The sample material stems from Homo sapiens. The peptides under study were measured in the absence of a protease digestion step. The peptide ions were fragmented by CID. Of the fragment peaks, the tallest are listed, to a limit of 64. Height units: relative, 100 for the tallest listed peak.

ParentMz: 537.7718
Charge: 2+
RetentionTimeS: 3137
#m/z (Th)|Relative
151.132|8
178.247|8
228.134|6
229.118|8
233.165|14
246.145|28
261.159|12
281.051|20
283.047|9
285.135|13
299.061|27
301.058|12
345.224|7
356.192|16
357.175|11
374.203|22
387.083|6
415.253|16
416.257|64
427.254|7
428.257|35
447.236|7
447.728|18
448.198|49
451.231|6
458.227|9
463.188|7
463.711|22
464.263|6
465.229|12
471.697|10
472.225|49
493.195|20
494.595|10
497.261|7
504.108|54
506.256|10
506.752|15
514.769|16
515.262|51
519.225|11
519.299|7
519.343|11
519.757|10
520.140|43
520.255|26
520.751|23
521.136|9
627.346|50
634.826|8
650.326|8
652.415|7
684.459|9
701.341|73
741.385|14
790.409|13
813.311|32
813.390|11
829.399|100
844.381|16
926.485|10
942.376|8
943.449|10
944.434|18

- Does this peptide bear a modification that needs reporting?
  Nope.

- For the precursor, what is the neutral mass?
  The neutral mass is 1073.529 Da, from (m/z − 1.00728) × 2.

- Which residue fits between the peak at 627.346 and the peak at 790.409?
  Between the peaks lies a gap of 163.063, matching tyrosine (Y), for which the residue mass is 163.063.

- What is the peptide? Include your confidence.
  FHYPGVQNL
Match confidence: firm

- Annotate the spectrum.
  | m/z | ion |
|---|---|
| 246.145 | y2 |
| 374.203 | y3 |
| 627.346 | y6 |
| 790.409 | y7 |
| 285.135 | b2 |
| 448.198 | b3 |
| 701.341 | b6 |
| 829.399 | b7 |
| 943.449 | b8 |
| 472.225 | b8^2 |
| 228.134 | y2-H2O |
| 229.118 | y2-NH3 |
| 356.192 | y3-H2O |
| 357.175 | y3-NH3 |
| 463.711 | b8-NH3^2 |

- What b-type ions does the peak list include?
  b2, b3, b6, b7 and b8.

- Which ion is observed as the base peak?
  m/z 829.399 corresponds to b7, i.e. the first 7 residues (FHYPGVQ), charge 1+.

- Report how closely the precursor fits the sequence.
  Error in ppm: -0.4 (calculated m/z 537.7720).